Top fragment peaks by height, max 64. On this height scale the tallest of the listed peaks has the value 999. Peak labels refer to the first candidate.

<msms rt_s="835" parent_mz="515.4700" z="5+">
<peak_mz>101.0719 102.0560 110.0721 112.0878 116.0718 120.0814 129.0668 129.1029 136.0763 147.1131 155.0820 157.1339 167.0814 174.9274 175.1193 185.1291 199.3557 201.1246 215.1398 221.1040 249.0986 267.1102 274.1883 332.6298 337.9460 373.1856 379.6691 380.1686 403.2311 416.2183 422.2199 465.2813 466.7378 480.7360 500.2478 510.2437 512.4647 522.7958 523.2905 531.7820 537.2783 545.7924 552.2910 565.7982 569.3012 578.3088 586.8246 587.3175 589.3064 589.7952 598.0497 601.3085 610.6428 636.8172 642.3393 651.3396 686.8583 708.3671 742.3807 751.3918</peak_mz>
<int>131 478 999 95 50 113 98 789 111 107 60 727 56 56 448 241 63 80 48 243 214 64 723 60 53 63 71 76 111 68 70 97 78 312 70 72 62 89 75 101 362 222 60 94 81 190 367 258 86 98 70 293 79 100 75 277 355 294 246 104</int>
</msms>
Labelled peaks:
175.12  y_1
274.19  y_2
403.23  y_3
465.28  y_7++
522.80  y_8++
586.82  y_9++
651.34  y_10++
686.86  y_11++
708.37  y_17+++
185.13  b_2
416.22  b_7++
480.74  b_8++
537.28  b_9++
601.31  b_10++
578.31  y_9-NH3++
642.34  y_10-H2O++
742.38  y_12-NH3++
157.13  a_2
249.10  internal EH-H2O
267.11  internal EH
373.19  internal RSE
510.24  internal HRSE
101.07  immonium Q
102.06  immonium E
110.07  immonium H
112.09  immonium R-NH3
Candidates: {"ALEHHRSEIQAEQDRKIEEVR": "99%"}
Precursor mass error: +1.2 ppm | Share of listed intensity explained: 66% | Cleavages seen: 13 of 20 | Protein: MICOS complex subunit MIC60 (IMMT, Q16891) | Protein positions: 452-472 | Organism: Homo sapiens | Stretches of unproven order: A1-L2, E3-H4, H5-S7, R15-E18

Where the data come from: Species sampled: Homo sapiens. Protein cleavage by trypsin. Precursors were fragmented using HCD.